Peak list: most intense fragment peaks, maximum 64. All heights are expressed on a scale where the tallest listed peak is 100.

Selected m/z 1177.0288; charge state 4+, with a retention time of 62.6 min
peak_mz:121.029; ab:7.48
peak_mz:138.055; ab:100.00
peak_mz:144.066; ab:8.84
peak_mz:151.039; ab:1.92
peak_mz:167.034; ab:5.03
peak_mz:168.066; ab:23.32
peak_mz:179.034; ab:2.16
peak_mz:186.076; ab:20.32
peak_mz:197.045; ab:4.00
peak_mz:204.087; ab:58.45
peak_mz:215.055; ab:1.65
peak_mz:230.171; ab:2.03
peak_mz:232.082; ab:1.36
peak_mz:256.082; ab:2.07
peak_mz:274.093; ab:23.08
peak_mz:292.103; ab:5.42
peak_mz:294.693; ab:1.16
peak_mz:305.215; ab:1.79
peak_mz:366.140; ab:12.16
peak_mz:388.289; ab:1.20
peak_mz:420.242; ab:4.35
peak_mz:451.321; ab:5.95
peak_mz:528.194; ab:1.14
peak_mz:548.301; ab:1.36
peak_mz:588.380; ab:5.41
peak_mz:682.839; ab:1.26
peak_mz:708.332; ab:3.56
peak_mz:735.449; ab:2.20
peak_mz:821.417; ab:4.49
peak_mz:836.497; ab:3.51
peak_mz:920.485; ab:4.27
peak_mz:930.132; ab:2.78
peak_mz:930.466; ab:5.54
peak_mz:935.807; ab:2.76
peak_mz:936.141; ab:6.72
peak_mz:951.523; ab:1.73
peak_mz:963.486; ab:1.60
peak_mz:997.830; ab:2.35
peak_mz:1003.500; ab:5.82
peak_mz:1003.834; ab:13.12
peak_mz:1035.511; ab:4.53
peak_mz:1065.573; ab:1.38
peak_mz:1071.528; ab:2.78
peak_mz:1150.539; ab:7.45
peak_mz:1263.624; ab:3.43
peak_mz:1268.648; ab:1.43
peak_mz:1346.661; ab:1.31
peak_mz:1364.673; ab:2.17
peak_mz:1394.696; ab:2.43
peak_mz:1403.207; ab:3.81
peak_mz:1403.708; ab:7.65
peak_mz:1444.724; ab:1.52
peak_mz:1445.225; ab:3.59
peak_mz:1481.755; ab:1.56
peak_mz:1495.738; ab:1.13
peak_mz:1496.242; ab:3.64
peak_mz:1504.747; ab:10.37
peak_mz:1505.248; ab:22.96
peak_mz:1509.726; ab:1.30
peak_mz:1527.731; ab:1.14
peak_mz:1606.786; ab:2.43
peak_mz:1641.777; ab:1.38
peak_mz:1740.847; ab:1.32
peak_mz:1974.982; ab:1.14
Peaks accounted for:
y1 451.321
y2 588.380
y2++ 294.693
y3 735.449
y4 836.497
y5 951.523
y6 1065.573
b1 420.242
b2 548.301
b3 708.332
b4 821.417
b5 920.485
b6 1035.511
b7 1150.539
b8 1263.624
b9 1364.673
b10 1527.731
b11 1641.777
b12 1740.847
b9-H2O 1346.661
b10-H2O 1509.726
HexNAc fragment oxonium 138.055
HexNAc fragment oxonium 144.066
HexNAc-2H2O oxonium 168.066
HexNAc-H2O oxonium 186.076
HexNAc oxonium 204.087
HexHexNAc oxonium 366.140
Hex2HexNAc oxonium 528.194
Y0+++ 935.807
Y1+++ 1003.500
Y0++ 1403.207
Y1++ 1504.747
whole tag 305.215
Y0+++ isotope 936.141
Y1+++ isotope 1003.834
Y0++ isotope 1403.708
Y1++ isotope 1505.248
Candidate: [TMTpro]-DQC[Carbamidomethyl]IVDDITYNVNDTFHK[TMTpro] plus an N-glycan near 1899 Da; its composition is open, taking the precursor as the M+1 isotope peak, probability 90%
Neutral mass: 4704.086 Da

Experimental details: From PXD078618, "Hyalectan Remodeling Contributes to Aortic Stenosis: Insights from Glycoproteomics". Species of origin: Homo sapiens. Recorded for this sample: material: aortic valve leaflet; extract: guanidine HCl extract, glycopeptide enriched (HILIC-Z); multiplexed groups: control valve, noncalcified and calcified regions of diseased valve, pooled reference. Proteolysis was carried out with trypsin. Acquisition details: instrument Orbitrap Ascend, fragmentation HCD.